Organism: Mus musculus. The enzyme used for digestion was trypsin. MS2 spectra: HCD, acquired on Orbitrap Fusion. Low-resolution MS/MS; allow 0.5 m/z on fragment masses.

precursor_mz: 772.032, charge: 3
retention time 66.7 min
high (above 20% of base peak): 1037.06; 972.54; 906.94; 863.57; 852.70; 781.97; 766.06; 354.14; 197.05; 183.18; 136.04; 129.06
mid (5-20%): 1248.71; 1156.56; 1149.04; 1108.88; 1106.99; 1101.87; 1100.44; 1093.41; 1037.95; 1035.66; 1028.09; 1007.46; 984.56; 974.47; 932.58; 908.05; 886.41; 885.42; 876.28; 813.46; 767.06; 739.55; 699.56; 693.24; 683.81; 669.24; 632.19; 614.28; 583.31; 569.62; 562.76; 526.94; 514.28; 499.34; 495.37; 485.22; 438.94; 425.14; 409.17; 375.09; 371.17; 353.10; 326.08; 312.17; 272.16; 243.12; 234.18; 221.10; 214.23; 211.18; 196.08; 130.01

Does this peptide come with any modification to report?
No, none to report.

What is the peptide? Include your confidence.
* QLEMSYGTVRDSAVYEYFR [0.99]

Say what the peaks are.
immonium Y: 136.04
a(2): 214.23
y(3)²⁺: 243.12
b(3)-H2O: 353.10
b(3)-NH3: 354.14
b(3): 371.17
y(6)²⁺: 438.94
y(3): 485.22
b(10)²⁺: 583.31
y(4): 614.28
parent-H2O³⁺: 766.06
y(13)²⁺: 781.97
y(14)²⁺: 863.57
y(6): 876.28
y(15)²⁺: 906.94
y(16)²⁺: 972.54
y(17)-H2O²⁺: 1028.09
y(17)²⁺: 1037.06
y(18)²⁺: 1093.41

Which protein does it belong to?
Glutamate receptor ionotropic, delta-1 (Grid1, Q61627), residues 674 to 692.

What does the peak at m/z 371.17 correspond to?
At m/z 371.17 the ion is b(3), which denotes the first 3 residues (QLE), charge 1+.

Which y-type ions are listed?
y3, y4, y6, y13, y14, y15, y16, y17 and y18.